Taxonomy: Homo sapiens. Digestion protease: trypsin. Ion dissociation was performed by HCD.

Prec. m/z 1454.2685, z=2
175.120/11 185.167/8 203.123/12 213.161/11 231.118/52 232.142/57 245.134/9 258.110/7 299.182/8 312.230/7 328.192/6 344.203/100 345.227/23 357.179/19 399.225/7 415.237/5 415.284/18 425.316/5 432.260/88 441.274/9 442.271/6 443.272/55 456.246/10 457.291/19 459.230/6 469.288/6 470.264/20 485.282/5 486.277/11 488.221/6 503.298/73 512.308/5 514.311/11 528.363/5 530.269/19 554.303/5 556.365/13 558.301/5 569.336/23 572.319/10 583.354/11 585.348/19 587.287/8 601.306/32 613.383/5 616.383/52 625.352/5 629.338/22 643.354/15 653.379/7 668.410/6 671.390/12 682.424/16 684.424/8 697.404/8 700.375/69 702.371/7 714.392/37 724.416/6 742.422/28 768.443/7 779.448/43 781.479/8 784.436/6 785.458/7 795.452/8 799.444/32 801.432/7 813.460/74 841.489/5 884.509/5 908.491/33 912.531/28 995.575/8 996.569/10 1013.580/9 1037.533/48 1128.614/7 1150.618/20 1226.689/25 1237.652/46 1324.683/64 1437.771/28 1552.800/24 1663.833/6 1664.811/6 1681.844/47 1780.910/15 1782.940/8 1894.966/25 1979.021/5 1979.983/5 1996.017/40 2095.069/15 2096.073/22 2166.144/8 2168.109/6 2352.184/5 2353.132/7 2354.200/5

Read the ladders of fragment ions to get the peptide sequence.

Converting the precursor at m/z 1454.2685 (2+) to neutral mass gives 2906.522 Da.

y-ion series, C-terminus onward, starting at 19.018 (water plus a proton):
y1 175.120: +156.102 = R
y2 232.142: +57.022 = G
y3 345.227: +113.085 = L/I
y4 432.260: +87.033 = S
y5 503.298: +71.038 = A
y6 616.383: +113.085 = L/I
y7 779.448: +163.065 = Y
y8 908.491: +129.043 = E
y9 1037.533: +129.042 = E
y10 1150.618: +113.085 = L/I
y11 1237.652: +87.034 = S
y12 1324.683: +87.031 = S
y13 1437.771: +113.088 = L/I
y14 1552.800: +115.029 = D
y15 1681.844: +129.044 = E
y16 1780.910: +99.066 = V
y17 1894.966: +114.056 = N
y18 1996.017: +101.051 = T
y19 2095.069: +99.052 = V
y(n) 2352.184: +257.115 = a gap that may be A + W, or E + Q (this step gives no order)
From: last y ion; to: whole peptide (MH+); difference: 555.35 = an open gap

b fragments, read from the N-terminus, starting with one proton (1.007):
b2 231.118: +230.111 = a gap that may be M + V (this step gives no order)
b3 344.203: +113.085 = L/I
b4 443.272: +99.069 = V
b6 671.390: +228.118 = a gap that may be D + L/I, or E + V (this step gives no order)
b7 742.422: +71.032 = A
b8 813.460: +71.038 = A
b9 912.531: +99.071 = V
b10 1013.580: +101.049 = T
b12 1226.689: +213.109 = a gap that may be G + R, or N + V (this step gives no order)

Across the two ladders, b 443.272 to the complement of y 2352.184: 113.08 = L/I
Across the two ladders, b 671.390 to the complement of y 2352.184: 115.04 = D

That gives <230.111>LVLDAAVTNVEDLSSLEEYLASLGR; these steps do not settle the rest. L = Leu or Ile.

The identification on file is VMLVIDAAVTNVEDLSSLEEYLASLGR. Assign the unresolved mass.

230.111 = VM (calculated 230.109)
Its calculated mass is 2906.495 Da, and the precursor gives 2906.522.

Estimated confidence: high
Fragment assignments: 344.203 [b3] | 432.260 [y4] | 813.460 [b8] | 503.298 [y5] | 1324.683 [y12] | 232.142 [y2] | 443.272 [b4] | 616.383 [y6] | 231.118 [b2] | 1037.533 [y9] | 1681.844 [y15] | 1237.652 [y11] | 779.448 [y7] | 1996.017 [y18] | 908.491 [y8] | 1437.771 [y13] | 742.422 [b7] | 912.531 [b9] | 1894.966 [y17] | 1226.689 [b12] | 1552.800 [y14] | 345.227 [y3] | 2096.073 [y19 M+1] | 1150.618 [y10] | 357.179 [internal DAAV] | 457.291 [internal MLVI] | 1780.910 [y16] | 2095.069 [y19] | 671.390 [b6] | 203.123 [a2] | 213.161 [internal LV] | 175.120 [y1] | 245.134 [internal ML] | 441.274 [internal LVID] | 1013.580 [b10] | 185.167 [internal LV-CO] | 995.575 [b10-H2O] | 795.452 [b8-H2O] | 653.379 [b6-H2O] | 399.225 [internal VIDA] | 258.110 [internal DAA] | 724.416 [b7-H2O] | 1664.811 [y15-NH3] | 1663.833 [y15-H2O] | 415.237 [y4-NH3] | 2352.184 [y22] | 485.282 [y5-H2O]